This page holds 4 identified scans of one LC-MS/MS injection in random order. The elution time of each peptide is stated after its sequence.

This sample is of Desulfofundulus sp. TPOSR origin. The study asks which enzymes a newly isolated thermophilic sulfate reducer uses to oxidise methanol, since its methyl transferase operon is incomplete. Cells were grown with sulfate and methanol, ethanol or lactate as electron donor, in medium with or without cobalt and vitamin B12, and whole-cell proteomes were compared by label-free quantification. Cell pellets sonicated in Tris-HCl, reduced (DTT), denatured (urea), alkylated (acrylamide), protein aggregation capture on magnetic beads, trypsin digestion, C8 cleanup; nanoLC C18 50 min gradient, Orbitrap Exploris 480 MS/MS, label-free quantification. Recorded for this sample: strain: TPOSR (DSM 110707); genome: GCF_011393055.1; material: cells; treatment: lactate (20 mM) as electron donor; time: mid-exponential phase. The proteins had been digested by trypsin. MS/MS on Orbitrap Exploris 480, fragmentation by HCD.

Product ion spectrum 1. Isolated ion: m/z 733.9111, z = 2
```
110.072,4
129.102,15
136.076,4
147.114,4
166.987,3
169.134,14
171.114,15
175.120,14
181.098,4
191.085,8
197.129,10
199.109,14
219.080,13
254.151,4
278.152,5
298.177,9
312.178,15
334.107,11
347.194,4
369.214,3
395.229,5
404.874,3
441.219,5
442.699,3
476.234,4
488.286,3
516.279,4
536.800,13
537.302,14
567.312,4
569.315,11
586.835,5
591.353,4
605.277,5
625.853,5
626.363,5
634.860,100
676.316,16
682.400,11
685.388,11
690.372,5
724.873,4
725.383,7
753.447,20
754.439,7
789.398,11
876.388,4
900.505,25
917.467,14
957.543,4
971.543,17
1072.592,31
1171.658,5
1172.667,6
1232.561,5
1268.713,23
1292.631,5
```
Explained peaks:
* 175.120 = y1
* 312.178 = y2
* 441.219 = y3
* 569.315 = y4
* 682.400 = y5
* 900.505 = y7
* 971.543 = y8
* 1072.592 = y9
* 536.800 = y9^2
* 1171.658 = y10
* 1268.713 = y11
* 634.860 = y11^2
* 685.388 = y12^2
* 199.109 = b2
* 395.229 = b4
* 567.312 = b6
* 625.853 = y11-18^2
* 181.098 = b2-18
* 278.152 = b3-18
* 171.114 = a2
* 169.134 = internal-PV-28
* 197.129 = internal-PV
* 298.177 = internal-TPV
* 369.214 = internal-PVTA
* 516.279 = internal-PVTAF
* 110.072 = Imm-H
* 537.302 = y9^2+i
* 1172.667 = y10+i
Putative peptide: PTPVTAFAIKEHR
Assignment confidence: secure
Other contenders: none
RT (min): 19.7

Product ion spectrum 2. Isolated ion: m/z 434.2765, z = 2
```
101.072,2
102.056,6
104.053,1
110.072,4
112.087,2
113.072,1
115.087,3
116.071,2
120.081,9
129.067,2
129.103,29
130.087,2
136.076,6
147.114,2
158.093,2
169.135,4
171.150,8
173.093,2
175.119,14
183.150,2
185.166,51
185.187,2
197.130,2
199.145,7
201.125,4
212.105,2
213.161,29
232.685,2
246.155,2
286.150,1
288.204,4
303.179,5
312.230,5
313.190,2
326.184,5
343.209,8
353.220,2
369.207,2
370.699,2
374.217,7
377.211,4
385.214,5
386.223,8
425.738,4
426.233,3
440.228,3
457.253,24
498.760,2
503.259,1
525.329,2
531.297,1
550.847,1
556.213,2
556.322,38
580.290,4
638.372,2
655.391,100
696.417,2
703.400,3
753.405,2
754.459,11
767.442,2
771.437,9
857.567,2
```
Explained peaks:
* 175.119 = y1
* 246.155 = y2
* 343.209 = y3
* 457.253 = y4
* 556.322 = y5
* 655.391 = y6
* 754.459 = y7
* 213.161 = b2
* 312.230 = b3
* 158.093 = y1-17
* 326.184 = y3-17
* 440.228 = y4-17
* 185.166 = a2
* 171.150 = internal-VV-28
* 199.145 = internal-VV
* 212.105 = internal-NP
* 313.190 = internal-VVN
* 112.087 = Imm-R-17
Putative peptide: LVVVNPAR
Assignment confidence: secure
Other contenders: none
RT (min): 16.1

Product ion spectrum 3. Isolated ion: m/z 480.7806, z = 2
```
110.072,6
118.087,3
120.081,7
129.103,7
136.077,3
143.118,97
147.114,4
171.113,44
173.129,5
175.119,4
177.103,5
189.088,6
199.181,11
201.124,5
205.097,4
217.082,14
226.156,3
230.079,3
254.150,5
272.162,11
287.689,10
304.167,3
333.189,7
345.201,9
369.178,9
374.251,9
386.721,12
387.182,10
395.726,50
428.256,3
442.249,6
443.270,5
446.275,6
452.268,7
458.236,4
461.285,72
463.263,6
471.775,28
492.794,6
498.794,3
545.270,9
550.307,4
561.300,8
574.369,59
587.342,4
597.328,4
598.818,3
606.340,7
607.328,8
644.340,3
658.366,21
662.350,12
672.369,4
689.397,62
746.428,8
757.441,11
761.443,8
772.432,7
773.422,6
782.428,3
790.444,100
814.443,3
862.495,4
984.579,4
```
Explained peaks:
* 147.114 = y1
* 374.251 = y3
* 461.285 = y4
* 574.369 = y5
* 287.689 = y5^2
* 689.397 = y6
* 345.201 = y6^2
* 790.444 = y7
* 395.726 = y7^2
* 452.268 = y8^2
* 171.113 = b2
* 272.162 = b3
* 814.443 = b8
* 129.103 = y1-18
* 443.270 = y4-18
* 672.369 = y6-17
* 772.432 = y7-18
* 773.422 = y7-17
* 386.721 = y7-18^2
* 254.150 = b3-18
* 369.178 = b4-18
* 143.118 = a2
* 471.775 = precursor-18^2
* 173.129 = internal-IS-28
* 189.088 = internal-TD-28
* 201.124 = internal-IS
* 217.082 = internal-TD
Putative peptide: GLTDISARK
Assignment confidence: secure
Other contenders: none
RT (min): 21.6

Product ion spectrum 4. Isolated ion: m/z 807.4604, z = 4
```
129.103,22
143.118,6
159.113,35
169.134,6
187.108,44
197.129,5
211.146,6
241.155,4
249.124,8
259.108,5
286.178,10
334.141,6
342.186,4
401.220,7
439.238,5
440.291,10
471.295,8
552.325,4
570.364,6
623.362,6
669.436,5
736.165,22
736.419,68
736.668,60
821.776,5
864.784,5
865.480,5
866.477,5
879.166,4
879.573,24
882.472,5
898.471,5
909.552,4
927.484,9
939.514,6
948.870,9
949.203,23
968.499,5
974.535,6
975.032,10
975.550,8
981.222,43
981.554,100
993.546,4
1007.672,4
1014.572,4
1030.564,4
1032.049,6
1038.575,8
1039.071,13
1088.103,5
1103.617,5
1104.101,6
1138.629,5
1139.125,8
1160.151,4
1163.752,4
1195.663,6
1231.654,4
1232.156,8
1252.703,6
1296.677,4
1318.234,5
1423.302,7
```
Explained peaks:
* 159.113 = y3^2
* 471.295 = y5
* 570.364 = y6
* 669.436 = y7
* 879.573 = y9
* 440.291 = y9^2
* 1007.672 = y10
* 1163.752 = y12
* 1039.071 = y19^2
* 1103.617 = y20^2
* 1160.151 = y21^2
* 1195.663 = y22^2
* 948.870 = y26^3
* 981.222 = y27^3
* 736.165 = y27^4
* 187.108 = b2
* 286.178 = b3
* 129.103 = y1-18
* 1030.564 = y19-17^2
* 342.186 = internal-PLM
* 439.238 = internal-KYF
* 552.325 = internal-PPLML
* 623.362 = internal-PPLMLA
* 736.419 = y27^4+i
* 736.668 = y27^4+2i
* 949.203 = y26^3+i
* 981.554 = y27^3+i
Putative peptide: SVVPPLMLALEQMSEKYFGVKPLVVGPGIK
Assignment confidence: secure
Other contenders: none
RT (min): 56.0